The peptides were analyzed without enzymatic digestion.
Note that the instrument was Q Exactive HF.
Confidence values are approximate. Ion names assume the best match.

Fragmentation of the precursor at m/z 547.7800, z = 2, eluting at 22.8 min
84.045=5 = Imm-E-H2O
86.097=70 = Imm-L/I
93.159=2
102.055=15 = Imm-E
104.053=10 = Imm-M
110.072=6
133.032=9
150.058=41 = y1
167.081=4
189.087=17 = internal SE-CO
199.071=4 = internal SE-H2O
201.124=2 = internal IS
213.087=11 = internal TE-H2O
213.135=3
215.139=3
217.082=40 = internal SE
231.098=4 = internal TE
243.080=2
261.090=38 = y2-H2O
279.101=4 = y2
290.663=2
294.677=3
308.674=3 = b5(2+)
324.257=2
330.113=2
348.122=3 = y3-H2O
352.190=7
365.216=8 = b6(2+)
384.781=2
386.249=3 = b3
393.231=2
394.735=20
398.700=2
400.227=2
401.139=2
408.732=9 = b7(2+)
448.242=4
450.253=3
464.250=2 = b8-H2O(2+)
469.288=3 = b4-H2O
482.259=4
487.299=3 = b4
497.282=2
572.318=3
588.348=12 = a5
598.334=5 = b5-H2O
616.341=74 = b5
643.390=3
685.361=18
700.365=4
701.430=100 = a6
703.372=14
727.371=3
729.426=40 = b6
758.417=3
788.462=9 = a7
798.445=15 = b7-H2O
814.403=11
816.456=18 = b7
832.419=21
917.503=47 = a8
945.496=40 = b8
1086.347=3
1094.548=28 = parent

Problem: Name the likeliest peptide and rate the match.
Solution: RTKTEISEM - 99%

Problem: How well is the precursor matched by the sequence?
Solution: Calc. m/z 547.7792, error +1.5 ppm.